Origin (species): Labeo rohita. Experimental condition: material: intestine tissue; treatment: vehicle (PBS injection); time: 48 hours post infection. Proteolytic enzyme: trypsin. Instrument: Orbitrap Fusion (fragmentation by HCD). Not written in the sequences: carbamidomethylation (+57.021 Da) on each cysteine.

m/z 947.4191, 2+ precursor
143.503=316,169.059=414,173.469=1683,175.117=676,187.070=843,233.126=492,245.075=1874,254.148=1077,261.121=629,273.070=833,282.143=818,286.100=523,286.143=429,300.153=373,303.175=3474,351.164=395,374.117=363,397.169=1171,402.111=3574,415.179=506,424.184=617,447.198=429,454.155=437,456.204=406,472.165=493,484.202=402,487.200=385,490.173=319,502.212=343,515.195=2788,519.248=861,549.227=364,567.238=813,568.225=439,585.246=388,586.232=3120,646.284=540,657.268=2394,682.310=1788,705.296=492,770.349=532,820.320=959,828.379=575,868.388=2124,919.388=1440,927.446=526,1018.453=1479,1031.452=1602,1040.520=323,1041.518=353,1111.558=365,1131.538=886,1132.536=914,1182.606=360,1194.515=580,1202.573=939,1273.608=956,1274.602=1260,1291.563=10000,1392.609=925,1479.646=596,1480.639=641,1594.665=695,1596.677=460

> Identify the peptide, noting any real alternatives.
1) EGIDSTPYYWYTDQR	firm, 99%

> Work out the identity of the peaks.
y1 = 175.12, y2 = 303.18, y4 = 519.25, y5 = 682.31, y6 = 868.39, y7 = 1031.45, y8 = 1194.52, y9 = 1291.56, y9^2 = 646.28, y10 = 1392.61, y11 = 1479.65, y12 = 1594.67, b2 = 187.07, b3 = 300.15, b4 = 415.18, b5 = 502.21, b2-18 = 169.06, b3-18 = 282.14, b4-18 = 397.17, b5-18 = 484.20, b6-18 = 585.25, int. PY-28 = 233.13, int. PY = 261.12, int. PYY = 424.18, y11+i = 1480.64

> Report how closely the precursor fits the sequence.
The calculated m/z comes out at 947.4181, for an error of +1.0 ppm.

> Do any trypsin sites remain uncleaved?
No site was missed.

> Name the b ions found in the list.
b2, b3, b4 and b5.

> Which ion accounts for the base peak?
The m/z 1291.563 peak is y9, meaning the last 9 residues (PYYWYTDQR), charge 1+.